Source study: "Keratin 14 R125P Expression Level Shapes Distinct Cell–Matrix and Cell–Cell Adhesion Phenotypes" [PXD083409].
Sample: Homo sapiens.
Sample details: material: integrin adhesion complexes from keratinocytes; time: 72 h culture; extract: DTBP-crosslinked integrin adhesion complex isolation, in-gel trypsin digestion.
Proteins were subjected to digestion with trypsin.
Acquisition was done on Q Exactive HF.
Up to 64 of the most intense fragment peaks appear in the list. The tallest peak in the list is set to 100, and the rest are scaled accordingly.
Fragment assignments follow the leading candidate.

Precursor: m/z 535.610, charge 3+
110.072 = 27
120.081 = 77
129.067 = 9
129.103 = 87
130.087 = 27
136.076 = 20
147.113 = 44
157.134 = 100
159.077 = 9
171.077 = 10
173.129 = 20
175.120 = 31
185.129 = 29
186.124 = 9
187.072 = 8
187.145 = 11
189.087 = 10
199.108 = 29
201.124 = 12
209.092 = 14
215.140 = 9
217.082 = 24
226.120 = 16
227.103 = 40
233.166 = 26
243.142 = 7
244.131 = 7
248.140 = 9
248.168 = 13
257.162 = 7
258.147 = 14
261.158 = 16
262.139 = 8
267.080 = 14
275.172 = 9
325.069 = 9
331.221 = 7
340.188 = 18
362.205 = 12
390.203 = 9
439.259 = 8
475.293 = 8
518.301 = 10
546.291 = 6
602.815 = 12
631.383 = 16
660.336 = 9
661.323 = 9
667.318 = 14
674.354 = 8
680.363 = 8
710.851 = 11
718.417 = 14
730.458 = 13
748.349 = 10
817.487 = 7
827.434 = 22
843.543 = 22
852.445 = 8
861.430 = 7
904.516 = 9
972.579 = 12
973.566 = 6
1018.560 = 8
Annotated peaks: y1-H2O+ at 129.103, y1-NH3+ at 130.087, y1+ at 147.113, a2+ at 157.134, b2+ at 185.129, y2-NH3+ at 244.131, y2+ at 261.158, y3+ at 362.205, y4+ at 475.293, y11++ at 602.815, y12++ at 660.336, y13++ at 710.851, y6+ at 718.417, y7+ at 817.487, y8+ at 904.516, y9+ at 1018.560
Candidate: ALTDADNSVN(+0.98)KLTNK
Confidence in the match: 99%
Modifications: deamidation on N10
Elemental formula: C66H113N19O27
Calculated mass: 1603.8053 Da
Bond coverage: 11 of 14
Protein match: Laminin subunit alpha-3 (LAMA3, Q16787)
Taxon: Homo sapiens
Order taken from the database: A1-L2, A5-D6, N10-K11